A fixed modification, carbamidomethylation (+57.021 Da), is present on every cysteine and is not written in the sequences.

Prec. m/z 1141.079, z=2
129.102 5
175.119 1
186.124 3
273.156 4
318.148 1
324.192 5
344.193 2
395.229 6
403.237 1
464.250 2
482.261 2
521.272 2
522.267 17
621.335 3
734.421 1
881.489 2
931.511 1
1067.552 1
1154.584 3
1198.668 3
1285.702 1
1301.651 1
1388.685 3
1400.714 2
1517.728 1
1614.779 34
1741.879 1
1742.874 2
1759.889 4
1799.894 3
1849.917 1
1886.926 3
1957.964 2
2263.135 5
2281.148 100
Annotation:
mz,ion
175.119,y1
186.124,int GK
273.156,int SGK
324.192,b3
344.193,int ASGK
395.229,b4
464.250,b5-H2O
482.261,b5
521.272,b6-H2O
522.267,y4
621.335,y5
734.421,y6
881.489,y7
1067.552,y9
1154.584,y10
1301.651,y11
1388.685,y12
1517.728,y13
1614.779,y14
1741.879,b17-H2O
1742.874,y15
1759.889,b17
1799.894,y16
1886.926,y17
1957.964,y18
2281.148,precursor
Peptide call: [-17.0265]-QLVASGKPESFSGEFLVPSYR
Match confidence: very strong, 99%
Not ruled out: none
PTMs: cyclisation to pyroglutamate on the N-terminus | Elemental formula: C105H157N25O32 | Calculated mass: 2280.1426 Da | Intensity explained: 91% | Observed mass: 2280.143 Da

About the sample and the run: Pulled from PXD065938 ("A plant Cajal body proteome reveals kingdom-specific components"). Taxon: Nicotiana benthamiana. Protease used: trypsin. Charge deconvolution was applied to those fragments whose charge was readable.